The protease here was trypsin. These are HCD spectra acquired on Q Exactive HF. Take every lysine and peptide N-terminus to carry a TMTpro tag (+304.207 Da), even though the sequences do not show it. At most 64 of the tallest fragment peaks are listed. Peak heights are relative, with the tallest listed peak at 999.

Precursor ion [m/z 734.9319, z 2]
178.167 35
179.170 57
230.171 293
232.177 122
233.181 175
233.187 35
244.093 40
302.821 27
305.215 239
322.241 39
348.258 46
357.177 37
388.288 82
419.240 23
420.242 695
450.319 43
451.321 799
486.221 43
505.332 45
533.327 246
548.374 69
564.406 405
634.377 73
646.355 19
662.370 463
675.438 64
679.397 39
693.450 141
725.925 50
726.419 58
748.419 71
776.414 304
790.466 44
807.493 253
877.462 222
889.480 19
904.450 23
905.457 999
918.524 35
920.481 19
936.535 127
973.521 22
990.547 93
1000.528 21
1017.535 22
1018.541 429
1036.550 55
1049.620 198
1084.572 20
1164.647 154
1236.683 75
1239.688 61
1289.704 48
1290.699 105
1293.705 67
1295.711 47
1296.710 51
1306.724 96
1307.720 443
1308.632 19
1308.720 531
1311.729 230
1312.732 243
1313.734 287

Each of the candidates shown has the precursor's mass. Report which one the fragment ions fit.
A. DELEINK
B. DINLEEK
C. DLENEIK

DLENEIK, option C.

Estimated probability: 99%
Assigned peaks: 244.093 [internal EN], 305.215 [intact tag], 357.177 [internal LEN], 420.242 [b1], 451.321 [y1], 486.221 [internal LENE], 505.332 [a2], 533.327 [b2], 564.406 [y2], 634.377 [a3], 662.370 [b3], 675.438 [y3-18], 693.450 [y3], 725.925 [prec-18^2], 726.419 [prec-17^2], 748.419 [a4], 776.414 [b4], 790.466 [y4-17], 807.493 [y4], 877.462 [a5], 905.457 [b5], 918.524 [y5-18], 936.535 [y5], 990.547 [a6], 1000.528 [b6-18], 1018.541 [b6], 1049.620 [y6]